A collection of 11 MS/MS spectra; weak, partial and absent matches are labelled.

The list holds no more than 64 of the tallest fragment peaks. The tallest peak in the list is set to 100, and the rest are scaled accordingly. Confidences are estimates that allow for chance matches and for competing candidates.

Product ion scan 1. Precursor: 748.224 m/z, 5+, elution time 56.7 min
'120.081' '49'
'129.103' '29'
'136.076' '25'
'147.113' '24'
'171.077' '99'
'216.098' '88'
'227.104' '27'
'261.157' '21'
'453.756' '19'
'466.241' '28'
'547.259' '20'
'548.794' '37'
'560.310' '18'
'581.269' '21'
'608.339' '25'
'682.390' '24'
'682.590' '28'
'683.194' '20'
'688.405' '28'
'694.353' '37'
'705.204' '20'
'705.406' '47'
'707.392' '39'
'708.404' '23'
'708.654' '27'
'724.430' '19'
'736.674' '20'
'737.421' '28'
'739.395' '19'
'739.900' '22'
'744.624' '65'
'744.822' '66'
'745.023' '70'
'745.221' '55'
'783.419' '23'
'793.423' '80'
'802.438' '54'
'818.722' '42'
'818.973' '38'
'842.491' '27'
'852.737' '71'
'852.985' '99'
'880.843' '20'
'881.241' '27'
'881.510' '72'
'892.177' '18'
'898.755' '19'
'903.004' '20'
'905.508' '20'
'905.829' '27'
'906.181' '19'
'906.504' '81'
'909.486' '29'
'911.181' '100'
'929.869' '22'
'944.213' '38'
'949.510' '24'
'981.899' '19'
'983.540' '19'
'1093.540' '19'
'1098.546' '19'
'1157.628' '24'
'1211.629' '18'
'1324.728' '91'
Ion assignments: 120.081 [F immonium]; 129.103 [y1-H2O+]; 147.113 [y1+]; 216.098 [b2+]; 261.157 [y2+]; 453.756 [b8++]; 466.241 [b4+]; 548.794 [y9++]; 560.310 [b11++]; 581.269 [b5+]; 682.390 [y30^5]; 682.590 [y30^5 iso1]; 688.405 [y6+]; 694.353 [b6+]; 724.430 [b20+++]; 744.624 [p-NH3^5]; 744.822 [p-NH3^5 iso1]; 745.023 [p-NH3^5 iso2]; 745.221 [p-NH3^5 iso3]; 783.419 [y13++]; 793.423 [b7+]; 802.438 [y7+]; 880.843 [b24+++]; 892.177 [y23+++]; 906.504 [b8+]; 911.181 [y24+++]; 929.869 [b25+++]; 944.213 [y25+++]; 949.510 [y8+]; 981.899 [y26+++]
Ranking:
1. SQIHDIVLVGGSTRIPKIQKLLQDFFNGKELNK selected as M+1 [likely]
2. SQIHDIVLVGGSTRIPKIQ[Deamidated]KLLQDFFNGKELNK [long shot]
Either deamidation, or the instrument picked a heavier isotope.
From protein: Heat shock cognate 71 kDa protein (HSPA8, P11142)
Protein positions: 329-361
Species: Homo sapiens

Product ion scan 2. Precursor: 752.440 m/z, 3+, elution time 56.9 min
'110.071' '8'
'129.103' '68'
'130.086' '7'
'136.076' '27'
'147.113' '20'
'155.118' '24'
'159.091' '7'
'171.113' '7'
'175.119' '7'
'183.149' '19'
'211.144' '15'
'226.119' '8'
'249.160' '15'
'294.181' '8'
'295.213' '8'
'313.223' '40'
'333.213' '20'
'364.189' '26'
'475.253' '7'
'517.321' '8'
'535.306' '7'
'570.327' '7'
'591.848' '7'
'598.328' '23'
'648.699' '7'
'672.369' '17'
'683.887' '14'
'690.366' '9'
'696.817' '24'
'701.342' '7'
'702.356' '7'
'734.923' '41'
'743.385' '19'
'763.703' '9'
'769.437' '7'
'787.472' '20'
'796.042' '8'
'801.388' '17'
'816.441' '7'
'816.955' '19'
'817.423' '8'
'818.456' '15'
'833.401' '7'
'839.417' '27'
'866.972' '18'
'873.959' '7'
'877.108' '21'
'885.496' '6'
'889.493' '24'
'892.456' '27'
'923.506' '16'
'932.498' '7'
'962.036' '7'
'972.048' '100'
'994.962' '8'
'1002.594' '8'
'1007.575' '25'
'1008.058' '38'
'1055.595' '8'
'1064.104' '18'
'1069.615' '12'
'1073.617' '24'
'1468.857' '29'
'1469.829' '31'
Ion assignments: 129.103 [y1-H2O+]; 130.086 [y1-NH3+]; 136.076 [Y immonium]; 147.113 [y1+]; 171.113 [internal GL]; 183.149 [internal PI-CO]; 211.144 [internal PI]; 226.119 [internal PQ]; 295.213 [b3-H2O+]; 313.223 [b3+]; 333.213 [y3+]; 475.253 [internal PITY]; 535.306 [b10++]; 591.848 [b11++]; 690.366 [y6+]; 734.923 [y14++]; 787.472 [b7+]; 816.441 [y15++]; 818.456 [y7+]; 866.972 [y16++]; 889.493 [y8+]; 923.506 [y17++]; 962.036 [b18++]; 972.048 [y18++]; 1002.594 [y9+]; 1007.575 [y19++]; 1055.595 [y10-H2O+]; 1064.104 [y20++]; 1069.615 [b10+]; 1073.617 [y10+]; 1468.857 [y14+]
Ranking:
1. KLAPITYPQGLALAKEIDSVK [near certain]
PTMs: none
From protein: Ras-related C3 botulinum toxin substrate 2 (RAC2, P15153)
Protein positions: 133-153
Species: Homo sapiens

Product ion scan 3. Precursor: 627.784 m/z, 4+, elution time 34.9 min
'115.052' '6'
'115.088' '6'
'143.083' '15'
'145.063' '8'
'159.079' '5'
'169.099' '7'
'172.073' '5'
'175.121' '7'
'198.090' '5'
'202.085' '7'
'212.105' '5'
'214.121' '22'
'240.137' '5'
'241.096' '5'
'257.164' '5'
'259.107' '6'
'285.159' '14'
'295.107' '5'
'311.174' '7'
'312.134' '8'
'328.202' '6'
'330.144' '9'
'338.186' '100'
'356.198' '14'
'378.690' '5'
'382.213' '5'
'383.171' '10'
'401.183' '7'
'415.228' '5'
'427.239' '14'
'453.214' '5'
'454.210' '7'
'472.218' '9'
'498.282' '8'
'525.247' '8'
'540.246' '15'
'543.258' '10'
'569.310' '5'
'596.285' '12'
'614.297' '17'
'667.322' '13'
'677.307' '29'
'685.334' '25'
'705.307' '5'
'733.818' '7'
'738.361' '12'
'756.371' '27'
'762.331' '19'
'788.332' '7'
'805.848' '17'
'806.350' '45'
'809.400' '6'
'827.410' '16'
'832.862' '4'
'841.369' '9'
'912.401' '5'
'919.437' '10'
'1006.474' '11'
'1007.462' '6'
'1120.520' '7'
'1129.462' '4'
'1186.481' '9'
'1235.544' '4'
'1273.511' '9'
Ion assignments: 115.052 [b2+]; 115.088 [internal AA-CO]; 143.083 [internal AA]; 145.063 [internal GS]; 159.079 [internal SA]; 172.073 [b3+]; 175.121 [y1+]; 202.085 [internal NS]; 214.121 [internal AAA]; 241.096 [b4-H2O+]; 259.107 [b4+]; 285.159 [internal AAAA]; 312.134 [b5-H2O+]; 330.144 [b5+]; 338.186 [y2+]; 383.171 [b6-H2O+]; 401.183 [b6+]; 453.214 [y3+]; 454.210 [b7-H2O+]; 472.218 [b7+]; 525.247 [b8-H2O+]; 540.246 [y4+]; 543.258 [b8+]; 596.285 [b9-H2O+]; 614.297 [b9+]; 667.322 [b10-H2O+]; 677.307 [y5+]; 685.334 [b10+]; 705.307 [y12++]; 733.818 [y13++]; 738.361 [b11-H2O+]; 756.371 [b11+]; 762.331 [y14++]; 805.848 [y15++]; 806.350 [y6+]; 809.400 [b12-H2O+]; 827.410 [b12+]; 841.369 [y16++]; 912.401 [y18++]; 919.437 [y7+]; 1006.474 [y8+]; 1120.520 [y9+]; 1235.544 [y10+]
Ranking:
1. GGGSAAAAAAAAASGGSSDNSIEHSDYR [near certain]
PTMs: none
From protein: Pre-B-cell leukemia transcription factor 3 (PBX3, P40426)
Protein positions: 126-153
Species: Homo sapiens

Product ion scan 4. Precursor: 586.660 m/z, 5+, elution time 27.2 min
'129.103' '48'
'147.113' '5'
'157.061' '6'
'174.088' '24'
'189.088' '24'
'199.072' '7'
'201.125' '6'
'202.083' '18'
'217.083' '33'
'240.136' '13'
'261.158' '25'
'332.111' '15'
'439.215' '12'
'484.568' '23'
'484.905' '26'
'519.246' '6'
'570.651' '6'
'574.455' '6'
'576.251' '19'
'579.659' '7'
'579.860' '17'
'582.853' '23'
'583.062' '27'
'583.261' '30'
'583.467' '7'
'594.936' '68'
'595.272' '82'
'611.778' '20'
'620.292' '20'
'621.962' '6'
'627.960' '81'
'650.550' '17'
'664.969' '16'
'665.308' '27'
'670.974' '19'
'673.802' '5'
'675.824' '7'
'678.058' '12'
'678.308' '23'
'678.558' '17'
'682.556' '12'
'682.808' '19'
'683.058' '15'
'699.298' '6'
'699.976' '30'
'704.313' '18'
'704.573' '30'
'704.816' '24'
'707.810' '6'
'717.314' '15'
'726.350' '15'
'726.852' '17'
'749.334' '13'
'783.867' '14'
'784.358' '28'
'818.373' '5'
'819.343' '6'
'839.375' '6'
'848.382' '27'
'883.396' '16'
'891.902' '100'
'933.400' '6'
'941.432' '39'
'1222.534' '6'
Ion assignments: 129.103 [y1-H2O+]; 147.113 [y1+]; 174.088 [a2+]; 189.088 [internal SE-CO]; 199.072 [internal SE-H2O]; 202.083 [b2+]; 217.083 [internal SE]; 261.158 [y2+]; 332.111 [internal Q[Deamidated]DS]; 439.215 [y7++]; 484.568 [y12+++]; 484.905 [y12+++ iso1]; 519.246 [y4+]; 583.062 [p-H2O^5]; 583.261 [p-H2O^5 iso1]; 583.467 [p-H2O^5 iso2]; 594.936 [y15+++]; 595.272 [y15+++ iso1]; 611.778 [y10++]; 620.292 [y5+]; 627.960 [y16+++]; 670.974 [y17+++]; 675.824 [y11++]; 699.298 [b6-H2O+]; 717.314 [b6+]; 726.350 [y12++]; 726.852 [y12++ iso1]; 749.334 [y6+]; 783.867 [y13++]; 839.375 [y14-H2O++]; 848.382 [y14++]; 883.396 [y15-NH3++]; 891.902 [y15++]; 941.432 [y16++]
Ranking:
1. NSEKEQ[Deamidated]DSEVSEDTKSEEKETEENK [likely]
2. N[Deamidated]SEKEQDSEVSEDTKSEEKETEENK [long shot]
Localization is not certain.
From protein: SWI/SNF complex subunit SMARCC1 (SMARCC1, Q92922)
Protein positions: 815-839
Species: Homo sapiens

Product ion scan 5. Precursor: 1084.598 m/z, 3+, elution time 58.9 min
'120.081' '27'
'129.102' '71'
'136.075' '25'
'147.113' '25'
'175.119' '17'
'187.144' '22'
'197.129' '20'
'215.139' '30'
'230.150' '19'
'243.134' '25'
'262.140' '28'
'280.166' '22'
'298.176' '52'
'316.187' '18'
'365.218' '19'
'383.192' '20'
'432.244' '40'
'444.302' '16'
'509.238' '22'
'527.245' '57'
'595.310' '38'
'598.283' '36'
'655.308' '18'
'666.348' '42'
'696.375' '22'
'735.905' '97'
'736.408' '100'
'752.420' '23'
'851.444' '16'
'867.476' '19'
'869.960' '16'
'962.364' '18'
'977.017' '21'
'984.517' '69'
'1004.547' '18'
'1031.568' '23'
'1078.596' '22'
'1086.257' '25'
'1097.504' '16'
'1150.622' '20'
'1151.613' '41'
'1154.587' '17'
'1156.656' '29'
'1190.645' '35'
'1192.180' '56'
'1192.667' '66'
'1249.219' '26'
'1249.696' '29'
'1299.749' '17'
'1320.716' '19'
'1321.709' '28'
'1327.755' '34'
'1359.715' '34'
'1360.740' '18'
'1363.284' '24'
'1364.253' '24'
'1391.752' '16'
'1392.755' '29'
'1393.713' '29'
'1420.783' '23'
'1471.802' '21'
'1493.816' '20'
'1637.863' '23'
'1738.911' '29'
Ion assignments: 129.102 [y1-H2O+]; 136.075 [Y immonium]; 147.113 [y1+]; 262.140 [y2+]; 432.244 [y4+]; 509.238 [b5-H2O+]; 527.245 [b5+]; 595.310 [y5+]; 598.283 [b6+]; 655.308 [b7+]; 666.348 [y6+]; 1031.568 [b20++]; 1078.596 [p-H2O+++]; 1156.656 [y22++]; 1190.645 [y12+]; 1192.180 [y23++]; 1192.667 [b24-H2O++]; 1320.716 [b27-NH3++]; 1327.755 [y26++]; 1363.284 [y27++]; 1420.783 [y28++]
Ranking:
1. [Gln->pyro-Glu]-QATKDAGTIAGLNVLRIINEPTAAAIAYGLDK [very likely]
PTMs: cyclisation to pyroglutamate on the N-terminus
From protein: Heat shock cognate 71 kDa protein (HSPA8, P11142)
Protein positions: 156-187
Species: Homo sapiens
Likely interfering peptide: ITTITGSTAAVFHAVSMIAFK [z=2] - 215.139 [b2+]; 316.187 [b3+]; 365.218 [y3+]; 696.375 [y6+]; 1391.752 [y13+]

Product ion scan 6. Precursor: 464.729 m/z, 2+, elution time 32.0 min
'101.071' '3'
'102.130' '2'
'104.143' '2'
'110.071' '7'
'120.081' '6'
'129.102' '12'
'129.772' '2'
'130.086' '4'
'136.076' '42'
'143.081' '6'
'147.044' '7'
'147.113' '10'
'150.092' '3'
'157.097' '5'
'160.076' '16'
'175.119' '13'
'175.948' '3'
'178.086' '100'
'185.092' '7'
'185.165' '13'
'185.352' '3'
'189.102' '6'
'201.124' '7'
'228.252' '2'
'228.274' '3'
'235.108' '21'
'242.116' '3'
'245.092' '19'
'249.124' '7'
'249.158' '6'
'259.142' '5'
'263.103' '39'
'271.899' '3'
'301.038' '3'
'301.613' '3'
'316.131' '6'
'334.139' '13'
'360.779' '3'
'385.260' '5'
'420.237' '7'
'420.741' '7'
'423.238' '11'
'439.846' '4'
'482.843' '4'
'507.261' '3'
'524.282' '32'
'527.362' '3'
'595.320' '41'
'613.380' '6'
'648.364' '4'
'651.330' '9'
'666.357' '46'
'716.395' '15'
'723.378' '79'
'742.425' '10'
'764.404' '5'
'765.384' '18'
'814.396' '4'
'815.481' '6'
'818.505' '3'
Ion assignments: 120.081 [F immonium]; 136.076 [Y immonium]; 143.081 [internal AA]; 175.119 [y1+]; 178.086 [a1+]; 235.108 [a2+]; 245.092 [b2-H2O+]; 249.124 [internal TF]; 259.142 [y2-NH3+]; 263.103 [b2+]; 316.131 [b3-H2O+]; 334.139 [b3+]; 423.238 [y3+]; 507.261 [y4-NH3+]; 524.282 [y4+]; 595.320 [y5+]; 666.357 [y6+]; 723.378 [y7+]
Ranking:
1. [Acetyl]-YGAATFTR [near certain]
PTMs: acetylation on the N-terminus

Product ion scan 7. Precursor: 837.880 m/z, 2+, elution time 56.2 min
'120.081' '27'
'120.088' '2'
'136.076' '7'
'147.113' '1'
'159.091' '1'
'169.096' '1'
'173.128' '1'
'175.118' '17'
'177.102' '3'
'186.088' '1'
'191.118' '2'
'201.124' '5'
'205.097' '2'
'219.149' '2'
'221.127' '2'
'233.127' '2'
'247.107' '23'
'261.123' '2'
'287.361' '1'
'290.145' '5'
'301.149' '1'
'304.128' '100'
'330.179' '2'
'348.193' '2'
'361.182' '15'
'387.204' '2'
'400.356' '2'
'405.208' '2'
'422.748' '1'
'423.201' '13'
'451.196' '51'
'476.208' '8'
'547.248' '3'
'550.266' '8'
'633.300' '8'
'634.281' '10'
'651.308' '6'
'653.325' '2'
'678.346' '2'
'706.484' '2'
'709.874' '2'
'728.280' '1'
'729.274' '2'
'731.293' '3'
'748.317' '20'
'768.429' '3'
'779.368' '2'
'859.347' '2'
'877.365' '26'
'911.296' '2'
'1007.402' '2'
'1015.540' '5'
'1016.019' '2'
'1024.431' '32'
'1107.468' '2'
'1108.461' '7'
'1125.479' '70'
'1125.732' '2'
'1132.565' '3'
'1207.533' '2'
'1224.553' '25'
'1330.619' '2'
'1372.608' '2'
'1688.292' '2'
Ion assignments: 120.081 [F immonium]; 173.128 [internal VT-CO]; 175.118 [y1+]; 177.102 [internal FG-CO]; 201.124 [internal VT]; 205.097 [internal FG]; 247.107 [b2+]; 290.145 [y2+]; 304.128 [b3+]; 330.179 [internal FVT-H2O]; 348.193 [internal FVT]; 361.182 [y3+]; 423.201 [a4+]; 451.196 [b4+]; 476.208 [y4+]; 547.248 [y5+]; 550.266 [b5+]; 633.300 [b6-H2O+]; 634.281 [y6+]; 651.308 [b6+]; 731.293 [y7-NH3+]; 748.317 [y7+]; 859.347 [y8-H2O+]; 877.365 [y8+]; 1007.402 [y9-NH3+]; 1024.431 [y9+]; 1107.468 [y10-H2O+]; 1108.461 [y10-NH3+]; 1125.479 [y10+]; 1224.553 [y11+]
Ranking:
1. [Acetyl]-GFGFVTFENSADADR [very likely]
PTMs: acetylation on the N-terminus

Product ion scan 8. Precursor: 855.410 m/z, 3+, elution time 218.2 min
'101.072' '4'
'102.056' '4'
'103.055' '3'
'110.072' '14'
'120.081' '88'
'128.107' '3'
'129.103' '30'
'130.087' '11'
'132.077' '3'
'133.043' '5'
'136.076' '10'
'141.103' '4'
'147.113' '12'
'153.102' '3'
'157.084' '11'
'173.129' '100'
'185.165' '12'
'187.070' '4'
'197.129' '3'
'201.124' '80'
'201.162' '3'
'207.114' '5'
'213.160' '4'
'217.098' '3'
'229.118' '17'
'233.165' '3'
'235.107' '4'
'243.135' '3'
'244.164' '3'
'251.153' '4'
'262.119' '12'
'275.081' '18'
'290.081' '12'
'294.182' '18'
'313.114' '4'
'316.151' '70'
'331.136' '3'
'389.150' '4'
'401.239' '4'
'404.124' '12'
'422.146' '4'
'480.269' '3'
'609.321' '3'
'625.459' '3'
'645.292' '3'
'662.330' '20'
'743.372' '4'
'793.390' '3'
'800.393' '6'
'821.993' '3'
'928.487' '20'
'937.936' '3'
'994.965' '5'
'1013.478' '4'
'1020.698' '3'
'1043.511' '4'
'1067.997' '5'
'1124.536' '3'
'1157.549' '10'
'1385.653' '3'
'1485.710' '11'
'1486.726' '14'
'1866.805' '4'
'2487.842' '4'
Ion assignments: 102.056 [E immonium]; 120.081 [F immonium]; 129.103 [y1-H2O+]; 130.087 [y1-NH3+]; 133.043 [C(cam) immonium]; 136.076 [Y immonium]; 147.113 [y1+]; 173.129 [a2+]; 197.129 [y3++]; 201.124 [b2+]; 229.118 [internal LD]; 262.119 [internal FN]; 275.081 [internal NC[Carbamidomethyl]]; 290.081 [internal C[Carbamidomethyl]E]; 294.182 [y2+]; 316.151 [b3+]; 389.150 [internal C[Carbamidomethyl]EV]; 404.124 [internal NC[Carbamidomethyl]E]; 422.146 [internal FNC[Carbamidomethyl]]; 609.321 [y5+]; 743.372 [y12++]; 928.487 [y7+]; 1043.511 [y8+]; 1067.997 [y17++]; 1124.536 [y18++]; 1157.549 [y9+]; 1485.710 [y12+]; 1486.726 [y12+ iso1]
Ranking:
1. SLDLFNC[Carbamidomethyl]EVTNLNDYRESVFK selected as M+1 [toss-up]
2. SLDLFNC[Carbamidomethyl]EVTN[Deamidated]LNDYRESVFK [long shot]
Either deamidation, or the instrument picked a heavier isotope.
From protein: Acidic leucine-rich nuclear phosphoprotein 32 family member B (ANP32B, Q92688)
Protein positions: 117-137
Species: Homo sapiens

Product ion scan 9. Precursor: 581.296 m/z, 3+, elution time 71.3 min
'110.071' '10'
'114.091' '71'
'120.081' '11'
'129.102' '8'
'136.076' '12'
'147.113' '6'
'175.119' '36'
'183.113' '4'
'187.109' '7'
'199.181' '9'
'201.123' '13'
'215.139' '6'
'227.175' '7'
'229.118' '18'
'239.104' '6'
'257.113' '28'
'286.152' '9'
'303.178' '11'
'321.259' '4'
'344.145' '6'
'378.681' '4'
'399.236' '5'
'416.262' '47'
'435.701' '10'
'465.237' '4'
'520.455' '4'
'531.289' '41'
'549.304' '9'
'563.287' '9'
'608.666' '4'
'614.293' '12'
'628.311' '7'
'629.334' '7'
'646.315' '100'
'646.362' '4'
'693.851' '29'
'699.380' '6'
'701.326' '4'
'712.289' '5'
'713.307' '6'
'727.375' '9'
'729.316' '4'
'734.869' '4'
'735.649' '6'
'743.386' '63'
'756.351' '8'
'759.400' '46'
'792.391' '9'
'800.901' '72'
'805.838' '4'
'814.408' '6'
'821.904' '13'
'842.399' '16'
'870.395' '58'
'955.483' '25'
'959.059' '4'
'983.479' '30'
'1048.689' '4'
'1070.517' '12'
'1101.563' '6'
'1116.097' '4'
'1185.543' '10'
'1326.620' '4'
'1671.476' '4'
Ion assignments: 114.091 [a1+]; 175.119 [y1+]; 199.181 [internal LL-CO]; 227.175 [internal LL]; 229.118 [a2+]; 239.104 [b2-H2O+]; 257.113 [b2+]; 286.152 [y2-NH3+]; 303.178 [y2+]; 344.145 [internal DVE]; 378.681 [b6++]; 399.236 [y3-NH3+]; 416.262 [y3+]; 435.701 [b7++]; 531.289 [y4+]; 628.311 [y5-H2O+]; 629.334 [y10++]; 646.315 [y5+]; 693.851 [y11++]; 734.869 [y12-NH3++]; 743.386 [y12++]; 756.351 [b6+]; 759.400 [y6+]; 792.391 [y13-NH3++]; 800.901 [y13++]; 842.399 [a7+]; 870.395 [b7+]; 955.483 [a8+]; 983.479 [b8+]; 1101.563 [y9+]; 1326.620 [b11+]
Ranking:
1. [Acetyl]-VDVERDNLLDDLQR [near certain]
PTMs: acetylation on the N-terminus
From protein: Desmin (DES, P17661)
Protein positions: 176-189
Species: Homo sapiens

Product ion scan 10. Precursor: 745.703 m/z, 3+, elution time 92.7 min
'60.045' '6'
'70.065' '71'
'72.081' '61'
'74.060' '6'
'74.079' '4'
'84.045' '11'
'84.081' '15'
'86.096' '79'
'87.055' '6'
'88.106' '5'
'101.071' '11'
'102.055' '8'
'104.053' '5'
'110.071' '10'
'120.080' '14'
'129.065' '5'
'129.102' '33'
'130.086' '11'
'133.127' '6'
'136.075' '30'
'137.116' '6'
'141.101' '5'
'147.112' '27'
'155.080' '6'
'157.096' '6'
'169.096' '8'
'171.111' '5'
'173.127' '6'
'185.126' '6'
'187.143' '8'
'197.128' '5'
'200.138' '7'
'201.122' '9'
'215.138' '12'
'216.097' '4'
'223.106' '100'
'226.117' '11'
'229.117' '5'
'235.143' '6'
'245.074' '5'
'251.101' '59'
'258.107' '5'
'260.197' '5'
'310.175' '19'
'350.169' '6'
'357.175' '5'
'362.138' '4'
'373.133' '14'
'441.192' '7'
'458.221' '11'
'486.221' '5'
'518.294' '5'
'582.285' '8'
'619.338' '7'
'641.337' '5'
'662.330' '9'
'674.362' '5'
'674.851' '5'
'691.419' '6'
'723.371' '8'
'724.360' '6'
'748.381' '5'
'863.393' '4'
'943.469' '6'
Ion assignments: 60.045 [a1+]; 72.081 [V immonium]; 74.060 [y1++]; 84.045 [E-H2O immonium]; 84.081 [K-NH3 immonium]; 86.096 [L/I immonium]; 87.055 [N immonium]; 102.055 [E immonium]; 104.053 [M immonium]; 129.102 [y1-H2O+]; 130.086 [y1-NH3+]; 136.075 [Y immonium]; 147.112 [y1+]; 173.127 [internal SL-CO]; 201.122 [internal SL]; 223.106 [a2+]; 229.117 [internal LD]; 251.101 [b2+]; 260.197 [y2+]; 310.175 [y6++]; 350.169 [b3+]; 362.138 [internal VDM[Oxidation]]; 518.294 [y5+]; 619.338 [y6+]; 662.330 [y17+++]; 674.362 [y12++]; 748.381 [y7+]; 863.393 [y8+]; 943.469 [y16++]
Ranking:
1. SYVDM[Oxidation]YLKDKLDETGNSLK [near certain]
PTMs: oxidation on M5
From protein: DNA topoisomerase 2-alpha (TOP2A, P11388)
Protein positions: 269-287
Species: Homo sapiens

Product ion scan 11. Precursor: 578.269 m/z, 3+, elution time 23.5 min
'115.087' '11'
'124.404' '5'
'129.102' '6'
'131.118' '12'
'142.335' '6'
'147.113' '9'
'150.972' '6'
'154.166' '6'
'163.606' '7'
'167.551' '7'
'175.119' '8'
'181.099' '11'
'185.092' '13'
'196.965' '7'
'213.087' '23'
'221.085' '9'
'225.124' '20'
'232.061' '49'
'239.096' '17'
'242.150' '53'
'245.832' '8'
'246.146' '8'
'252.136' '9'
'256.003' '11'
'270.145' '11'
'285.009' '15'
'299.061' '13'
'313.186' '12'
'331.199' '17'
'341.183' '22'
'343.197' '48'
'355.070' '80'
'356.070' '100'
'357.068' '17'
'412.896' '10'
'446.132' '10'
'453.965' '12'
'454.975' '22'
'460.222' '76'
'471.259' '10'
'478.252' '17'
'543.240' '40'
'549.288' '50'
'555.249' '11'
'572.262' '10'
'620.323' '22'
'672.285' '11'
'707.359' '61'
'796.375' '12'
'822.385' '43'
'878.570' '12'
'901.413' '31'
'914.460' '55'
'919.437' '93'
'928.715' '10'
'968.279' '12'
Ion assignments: 115.087 [a2+]; 129.102 [y1-H2O+]; 147.113 [y1+]; 252.136 [internal APT-H2O]; 270.145 [internal APT]; 313.186 [a4+]; 341.183 [b4+]; 460.222 [y9++]; 478.252 [y4+]; 543.240 [internal PTAASD]; 549.288 [y5+]; 572.262 [p-H2O+++]; 620.323 [y6+]; 707.359 [y7+]; 822.385 [y8+]; 919.437 [y9+]
Ranking:
1. AAPTAASDQ[Deamidated]PDSAATTEK [very likely]
PTMs: deamidation on Q9
From protein: Partner of Y14 and mago (PYM1, Q9BRP8)
Protein positions: 133-150
Species: Homo sapiens

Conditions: The material is from Homo sapiens. The digest was prepared with trypsin. Dissociation method: HCD.